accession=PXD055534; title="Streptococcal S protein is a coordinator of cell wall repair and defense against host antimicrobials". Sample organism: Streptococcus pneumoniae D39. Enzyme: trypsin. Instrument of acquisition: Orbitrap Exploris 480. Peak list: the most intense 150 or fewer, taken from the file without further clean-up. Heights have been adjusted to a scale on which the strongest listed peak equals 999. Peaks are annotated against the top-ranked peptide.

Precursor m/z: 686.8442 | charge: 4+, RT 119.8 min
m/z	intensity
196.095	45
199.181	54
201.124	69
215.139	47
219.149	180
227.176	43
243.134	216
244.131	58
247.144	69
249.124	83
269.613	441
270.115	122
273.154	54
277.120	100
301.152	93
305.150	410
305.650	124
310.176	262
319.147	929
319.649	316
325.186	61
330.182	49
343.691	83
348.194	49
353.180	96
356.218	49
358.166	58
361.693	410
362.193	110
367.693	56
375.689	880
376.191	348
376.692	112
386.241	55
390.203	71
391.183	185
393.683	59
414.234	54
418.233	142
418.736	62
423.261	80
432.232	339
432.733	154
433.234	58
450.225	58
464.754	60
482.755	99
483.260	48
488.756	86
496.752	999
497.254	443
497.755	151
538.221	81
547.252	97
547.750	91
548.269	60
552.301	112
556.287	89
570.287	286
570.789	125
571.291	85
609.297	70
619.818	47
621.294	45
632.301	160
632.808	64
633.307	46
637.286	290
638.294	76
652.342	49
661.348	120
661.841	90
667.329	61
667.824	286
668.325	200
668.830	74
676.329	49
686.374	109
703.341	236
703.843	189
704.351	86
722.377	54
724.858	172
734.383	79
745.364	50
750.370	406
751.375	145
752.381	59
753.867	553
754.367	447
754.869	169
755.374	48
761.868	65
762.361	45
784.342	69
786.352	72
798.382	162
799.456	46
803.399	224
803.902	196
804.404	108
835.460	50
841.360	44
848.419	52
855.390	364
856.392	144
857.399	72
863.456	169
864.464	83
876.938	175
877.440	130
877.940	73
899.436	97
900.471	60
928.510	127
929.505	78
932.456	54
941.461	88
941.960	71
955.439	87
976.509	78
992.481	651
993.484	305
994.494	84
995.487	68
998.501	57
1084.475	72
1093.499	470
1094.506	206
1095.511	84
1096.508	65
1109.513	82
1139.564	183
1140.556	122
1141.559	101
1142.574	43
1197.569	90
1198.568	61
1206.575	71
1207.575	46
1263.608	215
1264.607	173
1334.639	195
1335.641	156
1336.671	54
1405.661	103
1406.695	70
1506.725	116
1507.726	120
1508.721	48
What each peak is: 310.176: y(2) +YK | 423.261: y(3) +L | 552.301: y(4) +E | 667.329: y(5) +D | 855.390: y(7) +GM | 1093.499: y(9) +TH | 547.252: y(9)^2 | 1206.575: y(10) +I | 1263.608: y(11) +G | 632.301: y(11)^2 | 1334.639: y(12) +A | 667.824: y(12)^2 | 703.341: y(13)^2 +A | 1506.725: y(14) +T | 753.867: y(14)^2 | 803.399: y(15)^2 +V | 876.938: y(16)^2 +F | 941.461: y(17)^2 +E | 391.183: b(3) +RD(-h2o)H | 196.095: b(3)^2 | 538.221: b(4) +M(ox) | 269.613: b(4)^2 | 637.286: b(5) +V | 319.147: b(5)^2 | 750.370: b(6) +L | 375.689: b(6)^2 | 863.456: b(7) +L | 432.232: b(7)^2 | 496.752: b(8)^2 +E | 1139.564: b(9) +F | 570.287: b(9)^2 | 619.818: b(10)^2 +V | 932.456: y(17)-H2O^2 | 686.374: b(6)-CH4SO | 799.456: b(7)-CH4SO | 609.297: a(5) | 722.377: a(6) | 835.460: a(7) | 199.181: LL-CO internal | 201.124: VT internal | 215.139: IT internal | 219.149: FV-CO internal | 227.176: LL internal | 243.134: LE internal | 244.131: TAA internal | 247.144: FV internal | 249.124: EF-CO internal | 277.120: EF internal | 301.152: TAAG internal | 330.182: FVT-H2O internal | 348.194: FVT internal | 356.218: LLE internal | 390.203: LEF internal | 497.254: HM(ox)VL internal | 270.115: b(4)^2+i | 319.649: b(5)^2+i | 376.191: b(6)^2+i | 376.692: b(6)^2+2i | 432.733: b(7)^2+i | 433.234: b(7)^2+2i | 547.750: y(9)^2+i | 570.789: b(9)^2+i | 571.291: b(9)^2+2i | 638.294: b(5)+i | 668.325: y(12)^2+i | 668.830: y(12)^2+2i | 703.843: y(13)^2+i | 704.351: y(13)^2+2i | 751.375: b(6)+i | 752.381: b(6)+2i | 754.367: y(14)^2+i | 754.869: y(14)^2+2i | 755.374: y(14)^2+3i | 803.902: y(15)^2+i | 804.404: y(15)^2+2i | 856.392: y(7)+i | 857.399: y(7)+2i | 864.464: b(7)+i | 877.440: y(16)^2+i | 877.940: y(16)^2+2i | 941.960: y(17)^2+i | 1094.506: y(9)+i | 1095.511: y(9)+2i | 1096.508: y(9)+3i | 1207.575: y(10)+i | 1264.607: y(11)+i | 1335.641: y(12)+i | 1507.726: y(14)+i | 1508.721: y(14)+2i
Best match: RD(-h2o)HM(ox)VLLEFVTAAGITHGMDELYK (fairly confident)
PTMs: dehydration on D2 and oxidation on M4
Calculated monoisotopic mass: 2743.3462 Da
Precursor mass error: +0.5 ppm
Protein match: Green fluorescent protein (GFP, P42212)
Residues: 215-238
Species: Aequorea victoria
Residues whose order the peaks leave open: R1-H3, T16-H17, G18-M19, Y23-K24